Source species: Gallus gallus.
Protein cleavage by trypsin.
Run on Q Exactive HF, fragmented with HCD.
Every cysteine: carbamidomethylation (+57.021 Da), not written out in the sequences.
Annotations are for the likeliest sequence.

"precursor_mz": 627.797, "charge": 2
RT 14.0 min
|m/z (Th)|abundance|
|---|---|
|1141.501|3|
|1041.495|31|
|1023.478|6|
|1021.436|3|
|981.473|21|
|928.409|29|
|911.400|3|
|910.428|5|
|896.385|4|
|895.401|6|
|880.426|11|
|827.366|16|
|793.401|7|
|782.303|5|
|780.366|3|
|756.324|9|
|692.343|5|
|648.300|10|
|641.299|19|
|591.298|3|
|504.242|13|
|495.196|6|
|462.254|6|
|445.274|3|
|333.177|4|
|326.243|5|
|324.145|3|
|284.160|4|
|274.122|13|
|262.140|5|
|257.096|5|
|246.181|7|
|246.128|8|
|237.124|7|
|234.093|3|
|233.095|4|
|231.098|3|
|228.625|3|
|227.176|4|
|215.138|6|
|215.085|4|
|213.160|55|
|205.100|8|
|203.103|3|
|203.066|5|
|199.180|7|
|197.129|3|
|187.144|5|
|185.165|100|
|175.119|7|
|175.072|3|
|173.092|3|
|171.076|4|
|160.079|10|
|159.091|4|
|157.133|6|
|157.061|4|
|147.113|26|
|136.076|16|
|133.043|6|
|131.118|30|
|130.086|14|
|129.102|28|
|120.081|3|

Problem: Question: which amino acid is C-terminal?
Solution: Lysine [K].

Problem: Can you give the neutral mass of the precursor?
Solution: Applying (m/z − 1.00728) × 2 yields 1253.579 Da.

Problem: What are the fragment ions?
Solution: y1-H2O 129.102; y1-NH3 130.086; C(cam) immonium 133.043; y1 147.113; a2 246.128; y2 246.181; b2 274.122; y4 462.254; y5 591.298; y6 692.343; y7 793.401; y8 880.426; y9 981.473; y10 1141.501

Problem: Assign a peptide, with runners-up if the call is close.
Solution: LCTSTTESEVK (confident, 99%)

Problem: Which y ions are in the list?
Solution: y1, y2, y4, y5, y6, y7, y8, y9 and y10.

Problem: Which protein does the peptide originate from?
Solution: Cytochrome b-c1 complex subunit 1, mitochondrial (UQCRC1, A0A8V1A3B4), residues 406 to 416 (other genes whose proteins hold it: 1).